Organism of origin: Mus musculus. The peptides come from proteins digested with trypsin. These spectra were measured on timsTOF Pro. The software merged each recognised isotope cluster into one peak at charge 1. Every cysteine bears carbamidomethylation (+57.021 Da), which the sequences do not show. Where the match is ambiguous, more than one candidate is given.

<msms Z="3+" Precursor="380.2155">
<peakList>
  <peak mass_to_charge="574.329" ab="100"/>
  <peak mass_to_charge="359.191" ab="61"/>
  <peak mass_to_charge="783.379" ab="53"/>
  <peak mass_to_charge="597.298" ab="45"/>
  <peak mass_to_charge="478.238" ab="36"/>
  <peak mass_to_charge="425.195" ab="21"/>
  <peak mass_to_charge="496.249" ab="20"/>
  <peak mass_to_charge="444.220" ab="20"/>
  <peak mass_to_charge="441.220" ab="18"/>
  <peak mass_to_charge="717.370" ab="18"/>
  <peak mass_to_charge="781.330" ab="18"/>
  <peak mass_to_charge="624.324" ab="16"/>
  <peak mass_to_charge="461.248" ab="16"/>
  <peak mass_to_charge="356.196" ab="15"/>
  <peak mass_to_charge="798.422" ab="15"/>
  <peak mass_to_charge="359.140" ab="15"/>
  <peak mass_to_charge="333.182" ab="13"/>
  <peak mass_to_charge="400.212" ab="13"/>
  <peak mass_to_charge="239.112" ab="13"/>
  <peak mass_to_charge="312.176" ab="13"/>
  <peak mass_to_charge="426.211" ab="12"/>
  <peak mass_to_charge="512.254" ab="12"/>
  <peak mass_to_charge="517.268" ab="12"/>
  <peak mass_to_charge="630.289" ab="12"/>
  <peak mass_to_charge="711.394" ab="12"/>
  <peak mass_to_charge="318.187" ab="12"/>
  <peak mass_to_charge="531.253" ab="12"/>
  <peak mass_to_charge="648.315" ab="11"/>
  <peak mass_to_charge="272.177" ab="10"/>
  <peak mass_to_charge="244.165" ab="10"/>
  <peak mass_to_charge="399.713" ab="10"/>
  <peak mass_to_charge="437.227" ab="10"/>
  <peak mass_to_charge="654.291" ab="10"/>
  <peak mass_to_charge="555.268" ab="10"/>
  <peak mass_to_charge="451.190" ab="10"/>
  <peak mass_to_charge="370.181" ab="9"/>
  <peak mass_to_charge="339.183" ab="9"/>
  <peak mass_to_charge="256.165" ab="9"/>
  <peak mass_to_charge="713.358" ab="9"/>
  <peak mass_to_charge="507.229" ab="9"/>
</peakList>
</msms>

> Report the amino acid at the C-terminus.
R, arginine.

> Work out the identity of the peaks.
ion	m/z
y3 +TGR	333.182
y4 +Q	461.248
y5 +L	574.329
y6 +H	711.394
y6++	356.196
y7 +S	798.422
y7++	399.713
y4-NH3	444.220

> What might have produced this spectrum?
NLLSHLQTGR
How sure: confident

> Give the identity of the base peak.
The ion y5 gives the peak at m/z 574.329; it corresponds to the last 5 residues (LQTGR), charge 1+.